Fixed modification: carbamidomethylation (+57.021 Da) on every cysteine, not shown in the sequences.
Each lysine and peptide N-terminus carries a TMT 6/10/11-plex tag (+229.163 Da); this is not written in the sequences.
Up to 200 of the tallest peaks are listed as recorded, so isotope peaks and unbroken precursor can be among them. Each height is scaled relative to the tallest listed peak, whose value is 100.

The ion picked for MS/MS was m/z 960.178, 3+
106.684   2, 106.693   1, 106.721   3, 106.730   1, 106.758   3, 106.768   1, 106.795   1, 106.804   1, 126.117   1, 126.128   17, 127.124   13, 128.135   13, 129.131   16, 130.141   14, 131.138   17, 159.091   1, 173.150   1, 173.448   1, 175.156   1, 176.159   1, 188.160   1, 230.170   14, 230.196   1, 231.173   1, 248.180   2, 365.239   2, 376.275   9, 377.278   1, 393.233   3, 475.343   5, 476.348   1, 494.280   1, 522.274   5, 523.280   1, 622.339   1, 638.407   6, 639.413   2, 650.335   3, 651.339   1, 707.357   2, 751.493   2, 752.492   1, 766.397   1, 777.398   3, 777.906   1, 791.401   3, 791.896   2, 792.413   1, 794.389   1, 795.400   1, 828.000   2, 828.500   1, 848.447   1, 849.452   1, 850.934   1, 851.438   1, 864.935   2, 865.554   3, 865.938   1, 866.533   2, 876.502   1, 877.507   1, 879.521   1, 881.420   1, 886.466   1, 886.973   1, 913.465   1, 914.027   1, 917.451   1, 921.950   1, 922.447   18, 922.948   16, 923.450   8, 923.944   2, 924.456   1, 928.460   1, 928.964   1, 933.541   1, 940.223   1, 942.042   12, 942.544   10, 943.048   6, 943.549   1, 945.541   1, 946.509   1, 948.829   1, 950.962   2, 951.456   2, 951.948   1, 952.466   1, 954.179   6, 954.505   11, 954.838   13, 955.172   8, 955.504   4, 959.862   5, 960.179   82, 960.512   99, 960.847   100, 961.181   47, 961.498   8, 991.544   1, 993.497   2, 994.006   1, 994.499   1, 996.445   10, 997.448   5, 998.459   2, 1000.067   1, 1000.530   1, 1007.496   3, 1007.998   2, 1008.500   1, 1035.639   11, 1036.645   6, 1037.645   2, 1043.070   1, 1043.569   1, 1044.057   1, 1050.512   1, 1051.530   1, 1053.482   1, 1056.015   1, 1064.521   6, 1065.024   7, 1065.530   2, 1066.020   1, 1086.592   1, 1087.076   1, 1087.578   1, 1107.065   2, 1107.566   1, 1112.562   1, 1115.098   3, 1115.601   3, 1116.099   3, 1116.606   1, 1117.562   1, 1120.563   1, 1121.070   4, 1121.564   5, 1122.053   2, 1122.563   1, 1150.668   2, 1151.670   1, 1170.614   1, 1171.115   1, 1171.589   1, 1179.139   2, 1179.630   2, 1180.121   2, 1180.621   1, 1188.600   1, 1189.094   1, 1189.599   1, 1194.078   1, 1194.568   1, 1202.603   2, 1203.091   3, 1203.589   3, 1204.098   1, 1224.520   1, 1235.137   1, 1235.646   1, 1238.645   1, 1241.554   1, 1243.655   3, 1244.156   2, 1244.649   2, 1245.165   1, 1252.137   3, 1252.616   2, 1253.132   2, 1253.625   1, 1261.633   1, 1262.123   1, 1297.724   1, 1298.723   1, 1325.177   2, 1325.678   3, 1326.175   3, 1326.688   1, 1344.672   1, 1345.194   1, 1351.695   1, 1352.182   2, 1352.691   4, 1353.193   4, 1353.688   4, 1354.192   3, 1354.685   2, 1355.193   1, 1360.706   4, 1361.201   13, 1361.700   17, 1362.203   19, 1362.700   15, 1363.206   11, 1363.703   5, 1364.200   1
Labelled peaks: y1 +K 376.28, y2 +V 475.34, y3 +Y 638.41, y4 +L 751.49, y7 +GLN 1035.64, y8 +D 1150.67, y9 +F 1297.72, y10^2 +K 828.00, y13^2 +GGN 942.04, y15^2 +SD 1043.07, y16^2 +S 1086.59, y17^2 +G 1115.10, y18^2 +Q 1179.14, y19^2 +E 1243.66, b1 +Y 393.23, b2 +E 522.27, b3 +Q 650.34, b4 +G 707.36, b5 +S 794.39, b6 +S 881.42, b7 +D 996.45, b8 +G 1053.48, b10 +GN 1224.52, b11^2 +K 791.40, b12^2 +F 864.94, b13^2 +D 922.45, b14^2 +G 950.96, b15^2 +L 1007.50, b16^2 +N 1064.52, b17^2 +L 1121.07, b18^2 +Y 1202.60, b19^2 +V 1252.14, y11-NH3^2 876.50, y13-NH3^2 933.54, y18-NH3^2 1170.61, y19-NH3^2 1235.14, b16-NH3^2 1056.02, b17-NH3^2 1112.56, b18-NH3^2 1194.08, a1 365.24, a2 494.28, a3 622.34, a5 766.40, prec-H2O^3 954.18, prec^3 960.18, tag ion 230.17, tag reporter 126.12, tag reporter 126.13, tag reporter 127.12, tag reporter 128.14, tag reporter 129.13, tag reporter 130.14, tag reporter 131.14, tag ion iso1 231.17, y1 iso1 377.28, y2 iso1 476.35, b2 iso1 523.28, y3 iso1 639.41, b3 iso1 651.34, y4 iso1 752.49, b11^2 iso1 791.90, b5 iso1 795.40, y10^2 iso1 828.50, b13^2 iso1 922.95, b13^2 iso2 923.45, b13^2 iso3 923.94, y13^2 iso1 942.54, y13^2 iso2 943.05, y13^2 iso3 943.55, b14^2 iso1 951.46, prec-H2O^3 iso1 954.51, prec-H2O^3 iso2 954.84, prec-H2O^3 iso3 955.17, prec^3 iso1 960.51, prec^3 iso2 960.85, prec^3 iso3 961.18, b7 iso1 997.45, b7 iso2 998.46, b15^2 iso1 1008.00, b15^2 iso2 1008.50, y7 iso1 1036.65, y7 iso2 1037.65, y15^2 iso1 1043.57, b16^2 iso1 1065.02, b16^2 iso2 1065.53, y17^2 iso1 1115.60, y17^2 iso2 1116.10, y17^2 iso3 1116.61, b17^2 iso1 1121.56, y8 iso1 1151.67, y18-NH3^2 iso1 1171.12, y19-NH3^2 iso1 1235.65, y19^2 iso1 1244.16, y19^2 iso2 1244.65, y9 iso1 1298.72
Hits: {"YEQGSSDGGNKFDGLNLYVK": "99%"}
Elemental formula: C120[13C]12H203N28[15N]3O40; Monoisotopic mass: 2877.5117 Da; Explained intensity: 76%; Cleavages seen: 18 of 19; Observed mass: 2877.512 Da

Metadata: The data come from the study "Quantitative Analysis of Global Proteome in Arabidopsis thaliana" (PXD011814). Origin (species): Arabidopsis thaliana. Recorded for this sample: material: seedling. The proteins were cleaved with trypsin. Instrument and fragmentation method: Q Exactive, HCD.